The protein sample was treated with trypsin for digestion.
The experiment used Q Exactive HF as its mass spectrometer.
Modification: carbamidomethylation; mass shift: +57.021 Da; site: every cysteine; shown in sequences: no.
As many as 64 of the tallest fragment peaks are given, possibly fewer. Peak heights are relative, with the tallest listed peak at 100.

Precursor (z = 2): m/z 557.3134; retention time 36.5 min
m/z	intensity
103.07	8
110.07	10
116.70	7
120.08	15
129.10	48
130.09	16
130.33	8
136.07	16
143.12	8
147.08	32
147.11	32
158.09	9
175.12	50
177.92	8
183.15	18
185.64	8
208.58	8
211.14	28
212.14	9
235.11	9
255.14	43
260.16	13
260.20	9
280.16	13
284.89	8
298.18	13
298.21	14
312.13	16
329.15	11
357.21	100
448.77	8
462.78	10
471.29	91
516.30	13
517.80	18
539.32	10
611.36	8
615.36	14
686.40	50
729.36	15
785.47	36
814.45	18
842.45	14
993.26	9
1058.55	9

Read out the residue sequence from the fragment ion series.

The precursor sits at m/z 557.3134 with charge 2+, so the neutral mass is 1112.612 Da.

Beginning at water plus a proton (19.018), read the y ions from the C-terminus:
y1 175.12: +156.10 = R
y 516.30: +341.18 = a stretch of undetermined residues
y 615.36: +99.06 = V
y 686.40: +71.04 = A
y 785.47: +99.07 = V
What remains between the final y ion and the whole peptide (MH+)? 328.15 = a stretch of undetermined residues

b ladder, starting at 1.007 for a proton, read from the N-terminus:
b 329.15: +328.14 = a stretch of undetermined residues
b 729.36: +400.21 = a stretch of undetermined residues
b 842.45: +113.09 = L/I
Delta mass, final b ion to full peptide (MH+ minus water): 253.16 = tentatively P + R, order unknown

Given the precursor mass, the b ion at 729.36 and the y ion at 516.30 break bonds that are 131.03 apart: M
Given the precursor mass, the b ion at 842.45 and the y ion at 175.12 break bonds that are 97.06 apart: P

Reading, N- to C-terminus: {328.14}VAVMLPR (unresolved stretches are given as masses). L is written for L/I.

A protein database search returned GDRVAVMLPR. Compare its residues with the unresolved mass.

328.14 Da is GDR, whose residues add up to 328.150.
Calculated mass 1112.612 Da; observed 1112.612 Da.

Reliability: 99%
Identified fragments: {"y(1)-NH3": 158.09, "y(1)": 175.12, "internal LP-CO": 183.15, "internal LP": 211.14, "y(2)-NH3": 255.14, "b(3)-NH3": 312.13, "b(3)": 329.15, "y(8)-NH3²⁺": 462.78, "y(8)²⁺": 471.29, "y(4)": 516.30, "y(5)": 615.36, "y(6)": 686.40, "b(7)": 729.36, "y(7)": 785.47, "a(8)": 814.45, "b(8)": 842.45}